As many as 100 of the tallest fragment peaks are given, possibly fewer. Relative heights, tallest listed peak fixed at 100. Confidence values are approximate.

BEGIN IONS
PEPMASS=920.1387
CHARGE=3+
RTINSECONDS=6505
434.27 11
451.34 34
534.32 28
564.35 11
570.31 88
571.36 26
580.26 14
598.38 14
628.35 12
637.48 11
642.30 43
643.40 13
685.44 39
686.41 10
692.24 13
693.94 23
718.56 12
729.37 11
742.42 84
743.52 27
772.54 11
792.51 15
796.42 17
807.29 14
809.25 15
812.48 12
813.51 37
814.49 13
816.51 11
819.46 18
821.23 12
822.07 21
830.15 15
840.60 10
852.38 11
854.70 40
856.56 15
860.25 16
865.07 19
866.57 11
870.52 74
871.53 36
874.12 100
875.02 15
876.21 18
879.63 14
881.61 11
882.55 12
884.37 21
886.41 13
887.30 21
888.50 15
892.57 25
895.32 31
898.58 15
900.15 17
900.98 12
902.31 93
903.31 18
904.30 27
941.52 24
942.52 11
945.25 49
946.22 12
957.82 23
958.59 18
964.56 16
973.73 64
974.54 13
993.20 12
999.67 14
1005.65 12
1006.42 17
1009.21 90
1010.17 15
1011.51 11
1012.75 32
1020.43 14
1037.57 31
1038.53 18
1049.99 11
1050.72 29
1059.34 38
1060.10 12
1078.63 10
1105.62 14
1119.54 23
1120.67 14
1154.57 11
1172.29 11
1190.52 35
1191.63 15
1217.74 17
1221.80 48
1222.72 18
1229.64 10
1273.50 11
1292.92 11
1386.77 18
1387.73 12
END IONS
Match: [+304.2071]-EGC[+47.9847]PGPLLATLDQVAAGAGDPGVAAR 85%; or something else 15%
Modifications: a TMTpro tag on the N-terminus and trioxidation on C3; Calculated mass: 2757.3928 Da; Error: +0.5 ppm; Bonds covered: 15 of 25; Protein match: L-fucose kinase (FCSK, Q8N0W3); Position in protein: 580-605; Observed mass: 2757.394 Da; Residues whose order the peaks leave open: G2-C3, P4-G5, P6-L8, T10-V14, P21-G22
Peaks accounted for: [(874.12, "b14++"), (1009.21, "b18++"), (570.31, "y6"), (742.42, "y8"), (870.52, "y10"), (973.73, "b17++"), (945.25, "b16++"), (1221.80, "b23++"), (642.30, "b3"), (685.44, "y7"), (1059.34, "y23++"), (813.51, "y9"), (871.53, "y10 M+1"), (1190.52, "b9"), (1012.75, "y12"), (1037.57, "b19++"), (743.52, "y8 M+1"), (571.36, "y6 M+1"), (941.52, "y11"), (1119.54, "b8"), (1386.77, "b11-H2O"), (796.42, "b5"), (1191.63, "b9 M+1"), (1120.67, "b8 M+1"), (814.49, "y9 M+1"), (643.40, "b3 M+1"), (1387.73, "b11-H2O M+1"), (1172.29, "b22++"), (434.27, "b1"), (942.52, "y11 M+1"), (1292.92, "b25++"), (686.41, "y7 M+1")]

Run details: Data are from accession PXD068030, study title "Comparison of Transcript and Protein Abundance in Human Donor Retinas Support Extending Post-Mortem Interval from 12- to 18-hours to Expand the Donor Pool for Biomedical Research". Origin (species): Homo sapiens. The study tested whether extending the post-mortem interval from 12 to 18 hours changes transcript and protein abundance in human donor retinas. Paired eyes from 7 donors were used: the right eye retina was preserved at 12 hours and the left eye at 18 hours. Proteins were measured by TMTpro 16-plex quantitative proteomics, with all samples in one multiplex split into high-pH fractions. Sample details: material: retina (macular punch inferior to fovea); mixed in multiplex: post-mortem interval 12 h and 18 h, 7 donors; fraction: high pH fraction 23% acetonitrile. The proteins had been digested by trypsin. The measurements used Orbitrap Eclipse as the mass spectrometer and CID for fragmentation. Fragment masses are of low resolution, good to about 0.5 m/z.